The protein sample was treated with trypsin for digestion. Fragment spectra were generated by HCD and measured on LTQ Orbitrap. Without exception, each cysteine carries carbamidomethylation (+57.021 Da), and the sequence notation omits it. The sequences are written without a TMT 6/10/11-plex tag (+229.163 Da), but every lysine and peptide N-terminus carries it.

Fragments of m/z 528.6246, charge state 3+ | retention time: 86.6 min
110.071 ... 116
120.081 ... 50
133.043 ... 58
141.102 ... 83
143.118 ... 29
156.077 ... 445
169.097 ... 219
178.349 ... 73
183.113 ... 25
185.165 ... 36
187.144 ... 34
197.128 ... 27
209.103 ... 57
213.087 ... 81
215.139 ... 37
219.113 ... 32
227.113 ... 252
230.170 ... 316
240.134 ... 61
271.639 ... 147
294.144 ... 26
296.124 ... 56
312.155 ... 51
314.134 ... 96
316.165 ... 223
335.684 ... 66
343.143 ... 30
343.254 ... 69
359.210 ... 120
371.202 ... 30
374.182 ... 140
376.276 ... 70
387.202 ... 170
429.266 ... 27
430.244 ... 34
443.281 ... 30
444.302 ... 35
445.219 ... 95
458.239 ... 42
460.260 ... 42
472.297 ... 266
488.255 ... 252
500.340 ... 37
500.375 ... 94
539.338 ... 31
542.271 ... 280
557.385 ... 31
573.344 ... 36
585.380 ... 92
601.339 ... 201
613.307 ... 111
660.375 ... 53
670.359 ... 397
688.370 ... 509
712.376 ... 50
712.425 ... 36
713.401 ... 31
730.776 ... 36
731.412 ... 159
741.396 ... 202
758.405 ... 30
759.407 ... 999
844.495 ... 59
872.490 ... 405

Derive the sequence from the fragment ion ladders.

The precursor, m/z 528.6246 with charge state 3+, has neutral mass 1582.852 Da.

y ions read from the C-terminal end; the starting point is water plus a proton (19.018):
y1 156.077: +137.059 = H
y2 227.113: +71.036 = A
y3 374.182: +147.069 = F
y4 445.219: +71.037 = A
y5 542.271: +97.052 = P
y6 613.307: +71.036 = A
y7 712.376: +99.069 = V
MH+ minus the last y ion: 871.48 = an unresolved gap

b ions read from the N-terminal end; the starting point is a proton (1.007):
b1 359.210: +358.203 = E with the terminal +229.16
b2 488.255: +129.045 = E
b3 601.339: +113.084 = L/I
b4 688.370: +87.031 = S
b5 759.407: +71.037 = A
b6 872.490: +113.083 = L/I

Result: EELSALVAPAFAH, 1582.856 Da (calculated). The mass differences alone cannot distinguish L from I.

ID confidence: very strong, 99%
Fragment matches: y1 at 156.077 | y2 at 227.113 | y3 at 374.182 | y4 at 445.219 | y5 at 542.271 | y5(2+) at 271.639 | y6 at 613.307 | y7 at 712.376 | b1 at 359.210 | b2 at 488.255 | b3 at 601.339 | b4 at 688.370 | b5 at 759.407 | b6 at 872.490 | y2-H2O at 209.103 | b4-H2O at 670.359 | b5-H2O at 741.396 | a2 at 460.260 | a3 at 573.344 | a4 at 660.375 | a5 at 731.412 | a6 at 844.495 | int. AP-CO at 141.102 | int. AP at 169.097 | int. AF at 219.113 | int. APA at 240.134 | int. PAF at 316.165 | int. APAF at 387.202 | imm. H at 110.071 | imm. F at 120.081 | whole tag at 230.170